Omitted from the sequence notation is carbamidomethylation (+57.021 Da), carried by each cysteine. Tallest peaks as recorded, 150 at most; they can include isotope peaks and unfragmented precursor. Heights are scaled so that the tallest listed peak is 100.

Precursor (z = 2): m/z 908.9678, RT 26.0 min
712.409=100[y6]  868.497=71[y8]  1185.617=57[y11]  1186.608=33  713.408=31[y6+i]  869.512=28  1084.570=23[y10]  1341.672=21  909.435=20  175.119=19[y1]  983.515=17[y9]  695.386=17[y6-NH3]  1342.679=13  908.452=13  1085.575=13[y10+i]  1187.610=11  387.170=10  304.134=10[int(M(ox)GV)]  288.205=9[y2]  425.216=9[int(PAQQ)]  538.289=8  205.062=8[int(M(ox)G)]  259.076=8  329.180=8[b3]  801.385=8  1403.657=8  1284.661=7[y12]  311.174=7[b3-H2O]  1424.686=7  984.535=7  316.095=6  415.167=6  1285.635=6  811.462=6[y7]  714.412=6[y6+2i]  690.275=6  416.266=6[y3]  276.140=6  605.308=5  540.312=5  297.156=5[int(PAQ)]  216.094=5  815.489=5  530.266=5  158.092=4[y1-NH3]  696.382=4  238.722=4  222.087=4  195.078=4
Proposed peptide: LSQM(ox)GVTTDGVPAQQLR (99%)
Modified residues: oxidation on M4 | Elemental formula: C75H129N23O27S | Calculated monoisotopic mass: 1815.9149 Da | Precursor mass error: +3.4 ppm | Matched intensity: 62% | Bond coverage: 11 of 16 | Protein match: Ras/Rap GTPase-activating protein SynGAP (Syngap1, F6SEU4) | Species: Mus musculus | Precursor neutral mass: 1815.921 Da

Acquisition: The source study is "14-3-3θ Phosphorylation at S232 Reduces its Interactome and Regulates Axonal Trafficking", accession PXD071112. Source species: Mus musculus. Proteins were digested with trypsin. Run on LTQ Orbitrap Velos, fragmented with HCD.